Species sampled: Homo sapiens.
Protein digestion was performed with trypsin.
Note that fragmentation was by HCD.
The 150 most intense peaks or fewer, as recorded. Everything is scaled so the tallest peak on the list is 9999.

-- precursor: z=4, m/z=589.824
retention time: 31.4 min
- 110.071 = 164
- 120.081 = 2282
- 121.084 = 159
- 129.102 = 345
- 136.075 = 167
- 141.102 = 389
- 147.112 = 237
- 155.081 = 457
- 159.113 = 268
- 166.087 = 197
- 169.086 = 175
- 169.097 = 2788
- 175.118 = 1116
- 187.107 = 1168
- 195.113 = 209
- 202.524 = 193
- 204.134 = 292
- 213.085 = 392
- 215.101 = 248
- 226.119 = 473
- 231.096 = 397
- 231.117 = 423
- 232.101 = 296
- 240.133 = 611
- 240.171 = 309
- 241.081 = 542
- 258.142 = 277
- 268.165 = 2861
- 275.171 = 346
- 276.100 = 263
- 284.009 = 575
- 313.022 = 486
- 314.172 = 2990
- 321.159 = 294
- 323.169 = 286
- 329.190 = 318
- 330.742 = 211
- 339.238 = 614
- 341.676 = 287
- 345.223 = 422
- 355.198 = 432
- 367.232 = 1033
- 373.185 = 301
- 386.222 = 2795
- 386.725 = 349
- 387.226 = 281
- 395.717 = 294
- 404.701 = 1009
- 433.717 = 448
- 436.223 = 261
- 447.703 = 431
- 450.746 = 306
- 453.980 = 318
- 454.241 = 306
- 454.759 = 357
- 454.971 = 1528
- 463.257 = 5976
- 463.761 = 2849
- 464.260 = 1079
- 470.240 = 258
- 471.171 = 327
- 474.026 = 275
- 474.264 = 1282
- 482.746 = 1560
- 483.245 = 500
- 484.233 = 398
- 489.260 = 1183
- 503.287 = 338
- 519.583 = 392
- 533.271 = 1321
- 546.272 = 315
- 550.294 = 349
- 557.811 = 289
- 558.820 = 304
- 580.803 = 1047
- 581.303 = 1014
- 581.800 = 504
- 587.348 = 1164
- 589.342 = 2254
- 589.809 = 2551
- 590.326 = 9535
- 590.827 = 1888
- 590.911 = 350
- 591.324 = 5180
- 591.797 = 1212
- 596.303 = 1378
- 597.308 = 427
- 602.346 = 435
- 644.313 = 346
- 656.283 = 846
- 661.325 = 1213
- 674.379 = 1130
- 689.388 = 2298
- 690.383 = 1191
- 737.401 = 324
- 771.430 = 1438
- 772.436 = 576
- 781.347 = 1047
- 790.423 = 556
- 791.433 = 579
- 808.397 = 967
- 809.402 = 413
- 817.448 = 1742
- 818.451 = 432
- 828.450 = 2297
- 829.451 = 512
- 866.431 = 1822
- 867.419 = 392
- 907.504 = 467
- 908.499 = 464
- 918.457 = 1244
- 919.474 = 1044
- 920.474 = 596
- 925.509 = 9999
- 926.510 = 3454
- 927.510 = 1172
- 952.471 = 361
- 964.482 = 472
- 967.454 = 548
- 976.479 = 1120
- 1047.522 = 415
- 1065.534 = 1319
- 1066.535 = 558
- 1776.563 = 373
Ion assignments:
m/z 175.118: y1 +R
m/z 345.223: y3 +VA
m/z 474.264: y4 +E
m/z 587.348: y5 +L
m/z 674.379: y6 +S
m/z 771.430: y7 +P
m/z 386.222: y7++
m/z 828.450: y8 +G
m/z 925.509: y9 +P
m/z 463.257: y9++
m/z 187.107: b2 +VS
m/z 258.142: b3 +A
m/z 355.198: b4 +P
m/z 596.303: b7 +PSG
m/z 918.457: b10 +PPQ
m/z 1065.534: b11 +F
m/z 907.504: y9-H2O
m/z 169.097: b2-H2O
m/z 240.133: b3-H2O
m/z 1047.522: b11-H2O
m/z 159.113: a2
m/z 155.081: internal GP
m/z 195.113: internal PP
m/z 226.119: internal PQ
m/z 268.165: internal PAV
m/z 323.169: internal PPQ
m/z 367.232: internal PAVV
m/z 373.185: internal PQF
m/z 470.240: internal PPQF
m/z 533.271: internal PPSGPP
m/z 120.081: Imm-F
m/z 121.084: Imm-F isotope
m/z 386.725: y7++ isotope
m/z 387.226: y7++ 2nd isotope
m/z 463.761: y9++ isotope
m/z 464.260: y9++ 2nd isotope
m/z 597.308: b7 isotope
m/z 772.436: y7 isotope
m/z 829.451: y8 isotope
m/z 926.510: y9 isotope
m/z 927.510: y9 2nd isotope
m/z 1066.535: b11 isotope
Sequences that fit:
1. VSAPPSGPPQFPAVVPGPSLEVAR (confident, 99%)
Molecular formula: C108H170N28O31; Calculated monoisotopic mass: 2355.2587 Da; Explained intensity: 46%; Protein: NF-kappa-B inhibitor delta (NFKBID, Q8NI38); Protein positions: 8-31